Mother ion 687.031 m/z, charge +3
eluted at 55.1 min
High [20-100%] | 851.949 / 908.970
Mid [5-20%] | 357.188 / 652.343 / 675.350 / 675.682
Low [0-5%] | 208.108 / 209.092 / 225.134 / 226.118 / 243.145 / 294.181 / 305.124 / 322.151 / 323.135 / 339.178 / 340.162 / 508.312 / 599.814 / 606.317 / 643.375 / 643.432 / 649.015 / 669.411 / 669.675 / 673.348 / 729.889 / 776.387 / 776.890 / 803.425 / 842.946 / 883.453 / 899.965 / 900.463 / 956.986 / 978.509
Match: NKNPFLFGSNRFETLFK
Match confidence: confident, 99%
Lower-ranked matches: none in contention
Mods: none
Cleavages seen: 10 of 16
Neutral mass: 2058.071 Da
Order taken from the database: G8-E13, T14-L15
Fragment ions: b2-H2O at 225.13; b2-NH3 at 226.12; b2 at 243.15; y2 at 294.18; b3-H2O at 339.18; b3-NH3 at 340.16; b3 at 357.19; y4 at 508.31; y10^2 at 599.81; y15^3 at 606.32; y16^3 at 649.02; y11^2 at 673.35; y12^2 at 729.89; b13^2 at 776.39; b13^2+i at 776.89; y13^2 at 803.43; y14-H2O^2 at 842.95; y14^2 at 851.95; b15^2 at 883.45; y15-H2O^2 at 899.97; b8-H2O at 900.46; y15^2 at 908.97; b16^2 at 956.99

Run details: Peptides were generated by digestion with trypsin. Fragment spectra were generated by CID and measured on LTQ Orbitrap.